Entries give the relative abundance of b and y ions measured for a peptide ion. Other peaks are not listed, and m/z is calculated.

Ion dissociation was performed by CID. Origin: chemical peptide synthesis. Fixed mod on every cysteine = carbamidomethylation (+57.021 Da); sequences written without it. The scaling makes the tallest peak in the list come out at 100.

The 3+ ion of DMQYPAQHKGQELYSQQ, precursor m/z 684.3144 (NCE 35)
1. 247.075: 3.0 b_2
2. 362.167: 3.0 y_3
3. 375.133: 5.0 b_3
4. 525.230: 3.0 y_4
5. 538.197: 8.0 b_4
6. 635.249: 6.0 b_5
7. 638.314: 1.0 y_5
8. 642.793: 2.0 b_11²⁺
9. 673.328: 16.0 y_11²⁺
10. 707.314: 2.0 b_12²⁺
11. 757.373: 24.0 y_13²⁺
12. 763.856: 6.0 b_13²⁺
13. 767.357: 1.0 y_6
14. 838.905: 36.0 y_14²⁺
15. 845.388: 30.0 b_14²⁺
16. 888.904: 9.0 b_15²⁺
17. 895.416: 12.0 y_7
18. 902.934: 33.0 y_15²⁺
19. 952.437: 6.0 y_8
20. 952.933: 100.0 b_16²⁺

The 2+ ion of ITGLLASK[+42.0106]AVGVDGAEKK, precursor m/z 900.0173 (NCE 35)
1. 272.160: 5.0 b_3
2. 275.208: 4.0 y_2
3. 385.245: 7.0 b_4
4. 404.250: 5.0 y_3
5. 449.274: 2.0 b_9²⁺
6. 451.751: 4.0 y_9²⁺
7. 475.287: 1.0 y_4
8. 487.269: 2.0 y_10²⁺
9. 498.329: 11.0 b_5
10. 498.808: 6.0 b_10²⁺
11. 527.319: 6.0 b_11²⁺
12. 532.309: 59.0 y_5
13. 569.366: 13.0 b_6
14. 572.322: 4.0 y_11²⁺
15. 615.838: 7.0 y_12²⁺
16. 634.366: 1.0 b_13²⁺
17. 647.336: 33.0 y_6
18. 651.357: 11.0 y_13²⁺
19. 656.398: 5.0 b_7
20. 662.877: 6.0 b_14²⁺
21. 698.396: 7.0 b_15²⁺
22. 707.899: 15.0 y_14²⁺
23. 746.404: 19.0 y_7
24. 762.917: 5.0 b_16²⁺
25. 764.441: 16.0 y_15²⁺
26. 792.951: 36.0 y_16²⁺
27. 803.426: 100.0 y_8
28. 826.503: 33.0 b_8
29. 826.965: 21.0 b_17²⁺
30. 843.475: 47.0 y_17²⁺
31. 902.494: 1.0 y_9
32. 973.531: 68.0 y_10
33. 996.609: 24.0 b_10
34. 1053.630: 12.0 b_11
35. 1143.637: 34.0 y_11
36. 1152.699: 13.0 b_12
37. 1230.669: 66.0 y_12
38. 1267.726: 19.0 b_13
39. 1301.706: 66.0 y_13
40. 1324.747: 9.0 b_14
41. 1395.784: 3.0 b_15
42. 1414.790: 17.0 y_14
43. 1524.827: 10.0 b_16
44. 1527.874: 1.0 y_15
45. 1584.896: 3.0 y_16
46. 1652.922: 2.0 b_17

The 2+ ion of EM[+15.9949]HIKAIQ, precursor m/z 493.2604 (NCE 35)
1. 147.076: 40.0 y_1
2. 355.221: 40.0 y_6²⁺
3. 363.684: 20.0 b_6²⁺
4. 414.144: 60.0 b_3
5. 420.226: 40.0 b_7²⁺
6. 428.739: 60.0 y_7²⁺
7. 459.293: 40.0 y_4
8. 572.377: 40.0 y_5
9. 709.436: 80.0 y_6
10. 839.444: 100.0 b_7

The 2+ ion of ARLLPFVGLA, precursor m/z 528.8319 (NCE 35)
1. 260.160: 3.0 y_3
2. 359.229: 2.0 y_4
3. 427.766: 9.0 b_8²⁺
4. 454.314: 9.0 b_4
5. 484.308: 100.0 b_9²⁺
6. 493.313: 1.0 y_9²⁺
7. 506.297: 2.0 y_5
8. 603.350: 9.0 y_6
9. 698.435: 4.0 b_6
10. 797.503: 11.0 b_7
11. 854.525: 16.0 b_8

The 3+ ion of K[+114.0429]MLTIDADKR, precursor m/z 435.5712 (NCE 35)
1. 152.111: 28.0 y_2²⁺
2. 175.119: 18.0 y_1
3. 209.624: 4.0 y_3²⁺
4. 244.138: 2.0 b_3²⁺
5. 245.143: 70.0 y_4²⁺
6. 294.662: 3.0 b_4²⁺
7. 302.656: 30.0 y_5²⁺
8. 303.214: 82.0 y_2
9. 351.204: 3.0 b_5²⁺
10. 359.198: 37.0 y_6²⁺
11. 374.186: 25.0 b_2
12. 408.718: 10.0 b_6²⁺
13. 409.722: 45.0 y_7²⁺
14. 418.241: 28.0 y_3
15. 444.236: 2.0 b_7²⁺
16. 466.264: 100.0 y_8²⁺
17. 487.270: 31.0 b_3
18. 489.278: 27.0 y_4
19. 501.750: 6.0 b_8²⁺
20. 531.784: 53.0 y_9²⁺
21. 565.797: 1.0 b_9²⁺
22. 588.317: 61.0 b_4
23. 604.305: 62.0 y_5
24. 701.401: 10.0 b_5
25. 717.389: 9.0 y_6
26. 816.428: 14.0 b_6
27. 818.437: 8.0 y_7
28. 931.521: 2.0 y_8
29. 1002.492: 13.0 b_8
30. 1062.561: 2.0 y_9

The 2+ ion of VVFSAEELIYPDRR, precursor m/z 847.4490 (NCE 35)
1. 331.220: 100.0 y_2
2. 346.213: 2.0 b_3
3. 433.245: 2.0 b_4
4. 446.247: 2.0 y_3
5. 466.769: 5.0 y_7²⁺
6. 504.282: 8.0 b_5
7. 531.291: 24.0 y_8²⁺
8. 543.300: 14.0 y_4
9. 595.812: 5.0 y_9²⁺
10. 631.330: 7.0 y_10²⁺
11. 633.324: 8.0 b_6
12. 674.846: 15.0 y_11²⁺
13. 706.363: 21.0 y_5
14. 748.381: 26.0 y_12²⁺
15. 760.393: 5.0 b_13²⁺
16. 762.367: 38.0 b_7
17. 797.915: 15.0 y_13²⁺
18. 819.447: 20.0 y_6
19. 875.451: 61.0 b_8
20. 932.531: 17.0 y_7
21. 988.535: 57.0 b_9
22. 1061.574: 9.0 y_8
23. 1151.598: 30.0 b_10
24. 1190.616: 3.0 y_9
25. 1261.654: 3.0 y_10
26. 1348.686: 2.0 y_11
27. 1363.678: 3.0 b_12
28. 1495.754: 1.0 y_12
29. 1519.779: 23.0 b_13

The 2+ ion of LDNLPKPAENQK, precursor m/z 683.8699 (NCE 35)
1. 229.118: 2.0 b_2
2. 341.200: 8.0 b_6²⁺
3. 343.161: 21.0 b_3
4. 389.214: 6.0 y_3
5. 456.245: 17.0 b_4
6. 512.793: 3.0 y_9²⁺
7. 518.257: 3.0 y_4
8. 546.788: 1.0 b_10²⁺
9. 553.298: 1.0 b_5
10. 569.814: 59.0 y_10²⁺
11. 589.294: 2.0 y_5
12. 610.817: 1.0 b_11²⁺
13. 627.328: 7.0 y_11²⁺
14. 686.347: 5.0 y_6
15. 814.442: 5.0 y_7
16. 849.483: 2.0 b_8
17. 911.495: 100.0 y_8
18. 978.525: 7.0 b_9
19. 1024.579: 3.0 y_9
20. 1092.568: 5.0 b_10
21. 1138.621: 2.0 y_10
22. 1220.627: 9.0 b_11

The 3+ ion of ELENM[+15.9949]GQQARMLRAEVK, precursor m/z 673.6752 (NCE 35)
1. 243.134: 2.0 b_2
2. 246.181: 22.0 y_2
3. 486.219: 2.0 b_4
4. 587.269: 4.0 b_10²⁺
5. 601.345: 3.0 y_10²⁺
6. 602.362: 1.0 y_5
7. 633.255: 2.0 b_5
8. 652.790: 70.0 b_11²⁺
9. 665.375: 20.0 y_11²⁺
10. 693.885: 3.0 y_12²⁺
11. 767.403: 14.0 y_13²⁺
12. 787.382: 2.0 b_13²⁺
13. 822.901: 2.0 b_14²⁺
14. 824.424: 28.0 y_14²⁺
15. 846.487: 10.0 y_7
16. 887.422: 100.0 b_15²⁺
17. 888.946: 39.0 y_15²⁺
18. 936.956: 11.0 b_16²⁺
19. 945.488: 1.0 y_16²⁺
20. 946.393: 5.0 b_8

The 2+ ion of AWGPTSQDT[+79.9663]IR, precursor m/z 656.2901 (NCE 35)
1. 258.124: 21.0 b_2
2. 288.203: 11.0 y_2
3. 315.145: 4.0 b_3
4. 356.655: 3.0 y_5²⁺
5. 400.171: 2.0 y_6²⁺
6. 412.198: 4.0 b_4
7. 450.695: 11.0 y_7²⁺
8. 469.217: 10.0 y_3
9. 499.221: 21.0 y_8²⁺
10. 513.246: 7.0 b_5
11. 527.732: 100.0 y_9²⁺
12. 584.244: 10.0 y_4
13. 600.278: 17.0 b_6
14. 620.772: 15.0 y_10²⁺
15. 712.303: 4.0 y_5
16. 728.336: 3.0 b_7
17. 799.335: 14.0 y_6
18. 843.363: 5.0 b_8
19. 900.382: 7.0 y_7
20. 997.435: 15.0 y_8
21. 1054.456: 47.0 y_9
22. 1137.461: 4.0 b_10

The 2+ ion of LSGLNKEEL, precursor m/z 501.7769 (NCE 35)
1. 201.123: 31.0 b_2
2. 258.145: 11.0 b_3
3. 261.145: 5.0 y_2
4. 371.229: 23.0 b_4
5. 373.208: 3.0 y_6²⁺
6. 390.187: 3.0 y_3
7. 401.719: 7.0 y_7²⁺
8. 436.230: 100.0 b_8²⁺
9. 445.235: 14.0 y_8²⁺
10. 485.272: 15.0 b_5
11. 518.282: 11.0 y_4
12. 613.367: 8.0 b_6
13. 632.325: 53.0 y_5
14. 742.409: 30.0 b_7
15. 745.409: 8.0 y_6
16. 802.430: 94.0 y_7
17. 871.452: 86.0 b_8
18. 889.463: 25.0 y_8

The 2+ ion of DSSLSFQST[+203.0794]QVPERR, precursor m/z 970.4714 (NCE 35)
1. 331.220: 4.0 y_2
2. 557.315: 2.0 y_4
3. 769.384: 2.0 y_11²⁺
4. 852.373: 1.0 b_8
5. 869.442: 100.0 y_13²⁺
6. 912.958: 49.0 y_14²⁺
7. 1737.877: 2.0 y_13
8. 1765.824: 2.0 b_14

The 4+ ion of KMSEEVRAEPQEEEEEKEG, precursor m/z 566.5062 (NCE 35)
1. 205.082: 2.0 y_2
2. 287.481: 1.0 b_7³⁺
3. 333.177: 6.0 y_3
4. 360.656: 4.0 y_6²⁺
5. 425.177: 5.0 y_7²⁺
6. 429.212: 14.0 b_11³⁺
7. 430.718: 1.0 b_7²⁺
8. 462.219: 10.0 y_4
9. 466.237: 6.0 b_8²⁺
10. 472.226: 25.0 b_12³⁺
11. 489.699: 5.0 y_8²⁺
12. 515.240: 23.0 b_13³⁺
13. 520.565: 1.0 y_13³⁺
14. 530.758: 19.0 b_9²⁺
15. 553.728: 6.0 y_9²⁺
16. 558.254: 16.0 b_14³⁺
17. 579.285: 2.0 b_10²⁺
18. 591.262: 18.0 y_5
19. 601.268: 10.0 b_15³⁺
20. 602.254: 4.0 y_10²⁺
21. 643.314: 40.0 b_11²⁺
22. 644.283: 24.0 b_16³⁺
23. 686.981: 11.0 b_17³⁺
24. 702.294: 4.0 y_12²⁺
25. 704.328: 1.0 b_6
26. 707.835: 38.0 b_12²⁺
27. 712.308: 2.0 y_18³⁺
28. 720.305: 21.0 y_6
29. 729.995: 100.0 b_18³⁺
30. 772.357: 25.0 b_13²⁺
31. 836.878: 9.0 b_14²⁺
32. 849.347: 6.0 y_7
33. 901.399: 4.0 b_15²⁺
34. 965.920: 13.0 b_16²⁺
35. 978.390: 4.0 y_8
36. 1029.968: 1.0 b_17²⁺

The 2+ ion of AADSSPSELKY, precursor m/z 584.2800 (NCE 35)
1. 182.081: 13.0 y_1
2. 258.108: 13.0 b_3
3. 310.176: 96.0 y_2
4. 345.140: 16.0 b_4
5. 368.697: 1.0 y_6²⁺
6. 412.213: 2.0 y_7²⁺
7. 423.260: 26.0 y_3
8. 432.173: 39.0 b_5
9. 493.743: 18.0 b_10²⁺
10. 513.243: 16.0 y_9²⁺
11. 529.225: 2.0 b_6
12. 548.761: 5.0 y_10²⁺
13. 552.303: 5.0 y_4
14. 616.257: 3.0 b_7
15. 639.335: 4.0 y_5
16. 736.388: 97.0 y_6
17. 745.300: 16.0 b_8
18. 823.420: 36.0 y_7
19. 858.384: 100.0 b_9
20. 910.452: 24.0 y_8
21. 986.479: 47.0 b_10
22. 1025.479: 42.0 y_9
23. 1096.516: 1.0 y_10